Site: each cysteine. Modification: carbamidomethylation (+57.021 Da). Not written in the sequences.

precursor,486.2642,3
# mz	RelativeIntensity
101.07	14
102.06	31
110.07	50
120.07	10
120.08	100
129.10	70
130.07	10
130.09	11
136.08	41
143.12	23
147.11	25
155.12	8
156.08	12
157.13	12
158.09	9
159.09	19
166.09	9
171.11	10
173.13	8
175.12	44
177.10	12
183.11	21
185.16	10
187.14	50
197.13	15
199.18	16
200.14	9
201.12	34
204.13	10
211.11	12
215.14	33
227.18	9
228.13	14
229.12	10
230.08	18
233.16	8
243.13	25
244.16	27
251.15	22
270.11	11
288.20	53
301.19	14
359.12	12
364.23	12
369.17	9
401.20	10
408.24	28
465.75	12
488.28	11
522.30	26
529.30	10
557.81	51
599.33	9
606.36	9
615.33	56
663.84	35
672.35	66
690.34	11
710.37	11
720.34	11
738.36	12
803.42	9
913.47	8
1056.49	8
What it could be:
* LNDALDRLEELR [0.99]
Modified residues: none; Chemical formula: C61H105N19O22; Monoisotopic mass: 1455.7682 Da; Bonds covered: 8 of 11; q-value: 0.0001; Protein: Dystonin (Dst, Q91ZU6); Protein's organism: Mus musculus; Observed mass: 1455.771 Da
Identified fragments: 175.12 y1 +R, 288.20 y2 +L, 408.24 y6 2+, 465.75 y7 2+ +D, 522.30 y8 2+ +L, 557.81 y9 2+ +A, 615.33 y10 2+ +D, 672.35 y11 2+ +N, 228.13 b2 +LN, 158.09 y1-NH3, 913.47 y7-NH3, 663.84 y11-NH3 2+, 211.11 b2-NH3, 200.14 a2, 102.06 imm E

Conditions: Sample origin: Mus musculus. The sample: genotype: wild type. Protease: trypsin. Measured on Q Exactive Plus (HCD).